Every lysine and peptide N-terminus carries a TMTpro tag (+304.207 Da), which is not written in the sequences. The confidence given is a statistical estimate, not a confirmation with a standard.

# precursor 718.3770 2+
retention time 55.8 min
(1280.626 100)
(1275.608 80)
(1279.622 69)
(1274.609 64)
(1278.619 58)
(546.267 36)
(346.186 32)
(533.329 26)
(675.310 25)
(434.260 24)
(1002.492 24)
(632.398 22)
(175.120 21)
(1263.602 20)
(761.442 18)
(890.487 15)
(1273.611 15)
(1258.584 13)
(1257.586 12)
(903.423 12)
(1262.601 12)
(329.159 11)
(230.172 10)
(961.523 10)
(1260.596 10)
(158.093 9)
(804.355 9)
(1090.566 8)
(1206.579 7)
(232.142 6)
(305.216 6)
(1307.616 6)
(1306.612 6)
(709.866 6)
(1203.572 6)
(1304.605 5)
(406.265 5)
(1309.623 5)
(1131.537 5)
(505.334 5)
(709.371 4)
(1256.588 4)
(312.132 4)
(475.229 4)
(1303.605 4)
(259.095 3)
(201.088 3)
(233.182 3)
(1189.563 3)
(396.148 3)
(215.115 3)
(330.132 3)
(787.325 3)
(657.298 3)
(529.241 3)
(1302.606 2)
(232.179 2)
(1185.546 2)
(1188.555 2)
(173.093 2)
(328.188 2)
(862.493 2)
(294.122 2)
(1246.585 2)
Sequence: EVVEEAENGR
How sure: 0.99
Competing matches: none in contention
Molecular formula: C53[13C]7H99N15[15N]2O23
Theoretical neutral mass: 1434.7275 Da
Error: +8.3 ppm
Bond coverage: 9 of 9
From protein: Prothymosin alpha (Ptma, P26350)
Residues: 22-31
Precursor neutral mass: 1434.739 Da
Ions assigned: 175.120 y1, 232.142 y2, 346.186 y3, 475.229 y4, 546.267 y5, 675.310 y6, 804.355 y7, 903.423 y8, 1002.492 y9, 434.260 b1, 533.329 b2, 632.398 b3, 761.442 b4, 890.487 b5, 961.523 b6, 1090.566 b7, 158.093 y1-NH3, 215.115 y2-NH3, 329.159 y3-NH3, 529.241 y5-NH3, 657.298 y6-H2O, 787.325 y7-NH3, 406.265 a1, 505.334 a2, 862.493 a5, 709.371 p-H2O(2+), 709.866 p-NH3(2+), 328.188 internal-VVE, 330.132 internal-EEA, 305.216 whole tag

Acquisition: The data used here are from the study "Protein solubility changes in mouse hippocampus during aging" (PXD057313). This one is from Mus musculus. Hippocampal tissue fractions run on short gels, in-gel trypsin digestion, TMT18-plex labelling, pooled, basic pH RP fractionation, nano C18 90 min gradient LC-MS/MS on Orbitrap Exploris 480, data-dependent HCD. Recorded for this sample: run type: fraction series; material: hippocampus; fraction: 9. The digesting enzyme was trypsin. Instrument used: Orbitrap Exploris 480. Fragmentation used: HCD.